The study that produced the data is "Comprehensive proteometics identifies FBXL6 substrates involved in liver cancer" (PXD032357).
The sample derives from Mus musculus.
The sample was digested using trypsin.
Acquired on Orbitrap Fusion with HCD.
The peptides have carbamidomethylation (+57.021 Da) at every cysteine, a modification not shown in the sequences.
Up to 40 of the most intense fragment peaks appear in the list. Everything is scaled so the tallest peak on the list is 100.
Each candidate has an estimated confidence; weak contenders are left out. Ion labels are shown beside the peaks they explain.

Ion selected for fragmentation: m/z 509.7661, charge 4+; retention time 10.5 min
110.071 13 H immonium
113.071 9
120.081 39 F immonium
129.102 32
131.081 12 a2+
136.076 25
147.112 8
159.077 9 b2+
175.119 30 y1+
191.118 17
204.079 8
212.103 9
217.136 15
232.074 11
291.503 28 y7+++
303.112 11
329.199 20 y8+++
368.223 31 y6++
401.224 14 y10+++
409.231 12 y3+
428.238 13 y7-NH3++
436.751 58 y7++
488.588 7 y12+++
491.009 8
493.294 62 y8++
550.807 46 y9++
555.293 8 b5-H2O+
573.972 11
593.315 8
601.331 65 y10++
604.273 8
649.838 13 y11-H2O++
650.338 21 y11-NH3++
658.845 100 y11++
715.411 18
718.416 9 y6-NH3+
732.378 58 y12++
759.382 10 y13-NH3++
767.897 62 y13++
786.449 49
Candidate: GTTK[GG]AFDTDIHAVRPHR, very strong
Mods: a diglycine remnant of ubiquitin on K4
Theoretical neutral mass: 2035.0348 Da
Backbone bonds with an ion: 11 of 16
Observed mass: 2035.035 Da
Order not fixed by the main ion series: G1-T2, T3-K4, A12-R14, P15-H16